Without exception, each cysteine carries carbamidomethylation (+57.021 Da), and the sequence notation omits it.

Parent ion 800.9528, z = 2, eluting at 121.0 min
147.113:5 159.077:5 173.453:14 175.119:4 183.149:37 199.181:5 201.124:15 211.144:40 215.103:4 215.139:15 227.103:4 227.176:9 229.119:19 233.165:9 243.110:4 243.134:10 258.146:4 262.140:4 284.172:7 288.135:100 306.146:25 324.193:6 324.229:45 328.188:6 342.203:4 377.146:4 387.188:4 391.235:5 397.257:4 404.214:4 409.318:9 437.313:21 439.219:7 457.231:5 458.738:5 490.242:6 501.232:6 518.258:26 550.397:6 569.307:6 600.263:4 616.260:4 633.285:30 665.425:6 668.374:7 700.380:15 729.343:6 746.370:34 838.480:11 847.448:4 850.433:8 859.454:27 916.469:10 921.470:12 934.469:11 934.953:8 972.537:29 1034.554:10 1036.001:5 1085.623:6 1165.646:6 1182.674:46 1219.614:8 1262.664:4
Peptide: ASFLPILIIDNQEK
Match confidence: 0.99
Alternatives: none in contention
Modified residues: none
Chemical formula: C74H121N17O22
Precursor mass error: +2.4 ppm
Bonds covered: 11 of 13
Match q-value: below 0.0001
Source protein: UDP-2,4-diacetamido-2,4, 6-trideoxy-beta-L-altropyranose hydrolase (HMPREF0397_1944, D5RFF9)
Location: 244-257
Measured neutral mass: 1599.891 Da
Labelled peaks:
y1: 147.113
b2: 159.077
internal LP-CO: 183.149
internal IL-CO: 199.181
internal ID-CO: 201.124
internal LP: 211.144
internal IL: 227.176
internal ID: 229.119
internal NQ: 243.110
y2-H2O: 258.146
b3-H2O: 288.135
b3: 306.146
internal LPI: 324.229
internal IID: 342.203
y3-NH3: 387.188
y3: 404.214
internal LPIL: 437.313
y4-NH3: 501.232
y4: 518.258
internal PILII: 550.397
y5-NH3: 616.260
y5: 633.285
internal PILIID: 665.425
y6-NH3: 729.343
y6: 746.370
y7: 859.454
y8: 972.537
y9: 1085.623
y10-NH3: 1165.646
y10: 1182.674

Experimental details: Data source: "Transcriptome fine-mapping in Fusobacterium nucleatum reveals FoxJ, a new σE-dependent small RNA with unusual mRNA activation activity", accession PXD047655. Sampled organism(s): Fusobacterium nucleatum subsp. nucleatum ATCC 23726. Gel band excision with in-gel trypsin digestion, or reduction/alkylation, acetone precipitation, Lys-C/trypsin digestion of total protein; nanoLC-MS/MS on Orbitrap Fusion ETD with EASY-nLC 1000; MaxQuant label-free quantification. The sample: strain: ATCC 23726; material: cells; genome: NZ_CP028109.1. enzyme=trypsin. Setup: Orbitrap Fusion, HCD.